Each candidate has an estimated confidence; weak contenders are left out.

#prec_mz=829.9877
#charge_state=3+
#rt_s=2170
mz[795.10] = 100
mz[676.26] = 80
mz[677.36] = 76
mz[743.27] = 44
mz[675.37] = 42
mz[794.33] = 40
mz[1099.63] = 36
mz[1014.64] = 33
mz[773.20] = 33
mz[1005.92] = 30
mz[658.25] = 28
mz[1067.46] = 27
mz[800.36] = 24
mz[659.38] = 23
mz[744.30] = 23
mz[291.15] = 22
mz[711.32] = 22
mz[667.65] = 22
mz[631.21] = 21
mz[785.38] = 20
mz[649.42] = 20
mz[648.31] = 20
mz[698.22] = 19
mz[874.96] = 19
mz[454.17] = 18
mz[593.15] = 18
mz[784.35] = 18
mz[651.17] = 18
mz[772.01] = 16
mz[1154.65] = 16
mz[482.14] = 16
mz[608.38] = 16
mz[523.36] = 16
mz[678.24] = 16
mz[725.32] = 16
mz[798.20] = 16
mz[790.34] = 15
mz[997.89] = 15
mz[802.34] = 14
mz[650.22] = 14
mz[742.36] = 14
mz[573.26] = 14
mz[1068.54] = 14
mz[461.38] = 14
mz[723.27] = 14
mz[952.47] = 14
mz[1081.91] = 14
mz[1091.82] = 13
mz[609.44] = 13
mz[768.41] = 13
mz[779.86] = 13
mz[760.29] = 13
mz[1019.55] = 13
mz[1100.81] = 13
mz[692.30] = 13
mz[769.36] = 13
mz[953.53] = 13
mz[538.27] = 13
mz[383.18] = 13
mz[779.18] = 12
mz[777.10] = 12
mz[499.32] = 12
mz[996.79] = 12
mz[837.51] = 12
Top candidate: DGTGKGDEDNDDDSDDDNFGLSGK (prob. 0.90)
PTMs: none; Elemental formula: C96H142N28O50; Calculated mass: 2486.9430 Da; Precursor error: -0.7 ppm; Matched intensity: 25%; Backbone bonds with an ion: 9 of 23; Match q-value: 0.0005; From protein: Uncharacterized protein (TCDM_07005, V5AVG5); Residues: 89-112; Neutral mass: 2486.941 Da; Residues whose order the peaks leave open: D1-D7, D9-D13, D17-N18, G20-L21, S22-K24
Matched peaks: y3 at 291.15 | y5 at 461.38 | y6 at 608.38 | b7 at 631.21 | b13++ at 667.65 | b14++ at 711.32 | b8-NH3 at 743.27 | b8-NH3 M+1 at 744.30 | b8 at 760.29 | y8 at 837.51 | y9 at 952.47 | b19++ at 1014.64 | y10 at 1067.46 | y10 M+1 at 1068.54 | b21++ at 1099.63 | y11 at 1154.65

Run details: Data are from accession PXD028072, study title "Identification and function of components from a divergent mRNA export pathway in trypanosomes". In terms of species, the sample is from Trypanosoma cruzi Dm28c. Sample conditions: strain: Dm28c; treatment: pull-down bait TceIF4AIII. enzyme=trypsin. Spectra were acquired on LTQ Orbitrap XL ETD. Fragment masses are of low resolution, good to about 0.5 m/z.